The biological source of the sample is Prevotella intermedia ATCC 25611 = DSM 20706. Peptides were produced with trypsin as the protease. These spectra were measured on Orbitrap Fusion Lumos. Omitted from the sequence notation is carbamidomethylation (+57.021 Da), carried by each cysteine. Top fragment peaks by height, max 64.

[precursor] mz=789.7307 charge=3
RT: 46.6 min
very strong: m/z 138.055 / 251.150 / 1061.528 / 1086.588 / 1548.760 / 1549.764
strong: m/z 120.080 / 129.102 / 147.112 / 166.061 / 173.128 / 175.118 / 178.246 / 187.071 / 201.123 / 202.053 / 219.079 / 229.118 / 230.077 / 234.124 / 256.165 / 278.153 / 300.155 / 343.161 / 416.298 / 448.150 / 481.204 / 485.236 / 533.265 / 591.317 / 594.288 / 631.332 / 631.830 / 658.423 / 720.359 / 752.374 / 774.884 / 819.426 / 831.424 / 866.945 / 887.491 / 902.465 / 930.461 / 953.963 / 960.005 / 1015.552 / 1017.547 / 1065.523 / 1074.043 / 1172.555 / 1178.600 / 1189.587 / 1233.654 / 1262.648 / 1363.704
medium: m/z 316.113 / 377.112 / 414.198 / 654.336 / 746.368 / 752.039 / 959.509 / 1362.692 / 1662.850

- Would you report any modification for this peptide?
  No, there is none to report.

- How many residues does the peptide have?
  Its length is 20 residues.

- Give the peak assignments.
  129.102 -> y1-H2O, 147.112 -> y1, 251.150 -> b2, 278.153 -> y2, 481.204 -> b4, 533.265 -> b9++, 591.317 -> y5, 594.288 -> b5, 720.359 -> y6, 752.039 -> y19+++, 752.374 -> y19+++ 13C, 774.884 -> b13++, 819.426 -> y7, 930.461 -> y8-NH3, 1061.528 -> y9, 1065.523 -> b9, 1172.555 -> y10-NH3, 1178.600 -> b10, 1189.587 -> y10, 1548.760 -> b13, 1549.764 -> b13 13C

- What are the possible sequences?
  IHDDIKVEDIQNQVEEALMK [secure, 99%]
Probably mixed in: AM(ox)NDIAAIGEEFAQNDIELKR/3 at m/z 788.72, with 175.118 -> y1, 219.079 -> b2, 416.298 -> y3, 448.150 -> b4, 658.423 -> y5, 887.491 -> y7, 1015.552 -> y8, 1086.588 -> y9, 1233.654 -> y10, 1362.692 -> y11